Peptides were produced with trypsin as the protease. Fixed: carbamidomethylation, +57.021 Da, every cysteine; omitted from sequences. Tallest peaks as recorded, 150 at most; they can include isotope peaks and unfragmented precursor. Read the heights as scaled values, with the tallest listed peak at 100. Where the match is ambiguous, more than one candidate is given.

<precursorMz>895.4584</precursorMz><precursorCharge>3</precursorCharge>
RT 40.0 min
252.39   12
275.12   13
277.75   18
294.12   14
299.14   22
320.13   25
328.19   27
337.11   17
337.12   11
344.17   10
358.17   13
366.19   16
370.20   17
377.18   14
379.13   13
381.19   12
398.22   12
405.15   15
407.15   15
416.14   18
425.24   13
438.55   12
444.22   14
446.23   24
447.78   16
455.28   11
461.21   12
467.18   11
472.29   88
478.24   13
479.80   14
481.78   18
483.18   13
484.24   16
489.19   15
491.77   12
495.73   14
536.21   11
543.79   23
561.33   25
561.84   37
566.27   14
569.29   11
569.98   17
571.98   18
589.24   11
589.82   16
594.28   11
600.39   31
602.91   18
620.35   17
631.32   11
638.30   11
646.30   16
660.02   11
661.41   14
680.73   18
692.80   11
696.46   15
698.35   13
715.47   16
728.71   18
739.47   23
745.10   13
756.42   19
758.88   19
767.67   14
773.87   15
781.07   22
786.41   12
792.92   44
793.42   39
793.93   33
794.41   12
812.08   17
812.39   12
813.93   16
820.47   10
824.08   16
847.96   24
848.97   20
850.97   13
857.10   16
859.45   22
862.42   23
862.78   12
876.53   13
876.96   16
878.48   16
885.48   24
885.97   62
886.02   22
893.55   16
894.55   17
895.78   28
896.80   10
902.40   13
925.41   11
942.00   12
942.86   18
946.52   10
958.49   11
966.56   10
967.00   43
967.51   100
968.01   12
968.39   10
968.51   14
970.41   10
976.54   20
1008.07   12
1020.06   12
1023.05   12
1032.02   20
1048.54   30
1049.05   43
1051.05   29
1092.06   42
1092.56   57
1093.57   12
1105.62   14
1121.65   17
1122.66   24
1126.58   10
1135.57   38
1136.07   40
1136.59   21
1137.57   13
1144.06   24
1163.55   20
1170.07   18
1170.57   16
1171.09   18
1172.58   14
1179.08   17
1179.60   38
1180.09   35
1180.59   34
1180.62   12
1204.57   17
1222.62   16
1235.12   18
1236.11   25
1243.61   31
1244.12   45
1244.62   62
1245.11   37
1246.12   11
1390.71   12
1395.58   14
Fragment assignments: 472.29 is y4, 600.39 is y5 +K, 893.55 is y7 +HR, 1121.65 is y9 +VE, 561.33 is y9++, 792.92 is y13++, 885.48 is y15++ +GK, 967.00 is y16++ +Y, 1048.54 is y17++ +Y, 1092.06 is y18++ +S, 1135.57 is y19++ +S, 1179.08 is y20++ +S, 1243.61 is y21++ +E, 328.19 is b3 +VVE, 739.47 is y6-NH3, 876.53 is y7-NH3, 847.96 is y14-H2O++, 876.96 is y15-NH3++, 958.49 is y16-NH3++, 1126.58 is y19-H2O++, 1170.07 is y20-H2O++, 484.24 is b5-H2O, 894.55 is y7 13C, 1092.56 is y18++ 13C, 1136.07 is y19++ 13C, 1170.57 is y20-H2O++ 13C, 1244.12 is y21++ 13C, 1244.62 is y21++ 13C2, 1245.11 is y21++ 13C3
Candidate peptides:
* VVESSSYYGKGYQDVEHRKPSIR, 99%
Mods: none | Calculated mass: 2683.3354 Da | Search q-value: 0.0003 | Measured neutral mass: 2683.353 Da